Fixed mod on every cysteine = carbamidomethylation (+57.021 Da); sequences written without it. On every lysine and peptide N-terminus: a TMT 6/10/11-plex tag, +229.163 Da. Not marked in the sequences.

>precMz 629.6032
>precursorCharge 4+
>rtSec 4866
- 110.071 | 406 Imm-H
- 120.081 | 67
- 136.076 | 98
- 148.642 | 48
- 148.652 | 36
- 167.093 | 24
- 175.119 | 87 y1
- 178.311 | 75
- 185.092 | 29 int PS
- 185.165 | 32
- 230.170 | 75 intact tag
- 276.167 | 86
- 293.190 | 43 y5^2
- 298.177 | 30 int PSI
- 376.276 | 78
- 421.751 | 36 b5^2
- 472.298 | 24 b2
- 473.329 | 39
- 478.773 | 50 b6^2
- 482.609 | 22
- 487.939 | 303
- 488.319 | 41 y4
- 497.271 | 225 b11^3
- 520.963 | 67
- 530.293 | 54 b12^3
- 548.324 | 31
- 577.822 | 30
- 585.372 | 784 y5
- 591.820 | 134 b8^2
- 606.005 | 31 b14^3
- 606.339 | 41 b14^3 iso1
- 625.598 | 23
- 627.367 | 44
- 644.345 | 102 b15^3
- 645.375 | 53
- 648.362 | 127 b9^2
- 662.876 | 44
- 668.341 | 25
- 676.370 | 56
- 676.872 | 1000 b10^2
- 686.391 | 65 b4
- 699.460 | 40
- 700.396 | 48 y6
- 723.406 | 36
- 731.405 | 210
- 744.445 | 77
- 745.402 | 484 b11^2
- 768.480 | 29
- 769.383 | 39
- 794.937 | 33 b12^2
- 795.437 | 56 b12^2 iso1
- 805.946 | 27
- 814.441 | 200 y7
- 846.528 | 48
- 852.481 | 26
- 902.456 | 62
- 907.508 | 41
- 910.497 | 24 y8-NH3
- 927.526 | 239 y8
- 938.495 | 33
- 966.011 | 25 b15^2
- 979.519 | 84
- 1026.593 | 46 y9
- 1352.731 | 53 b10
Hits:
1) ELVDRNPELGHVLNDPSILR [very high, 99%]
Elemental formula: C107[13C]4H184N31[15N]O34
Calculated monoisotopic mass: 2514.3757 Da
Backbone bonds with an ion: 14 of 19
Stretches of unproven order: E1-L2, V3-D4, P7-E8, S17-L19

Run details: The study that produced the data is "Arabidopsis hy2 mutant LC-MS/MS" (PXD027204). This one is from Arabidopsis thaliana. The sample: strain: Col-4; material: seedlings; genotype: wild type; medium: half-strength Murashige and Skoog, 1% sucrose, agar; fraction: 5. Proteolysis was carried out with trypsin. Instrument: Orbitrap Fusion Lumos (fragmentation by HCD).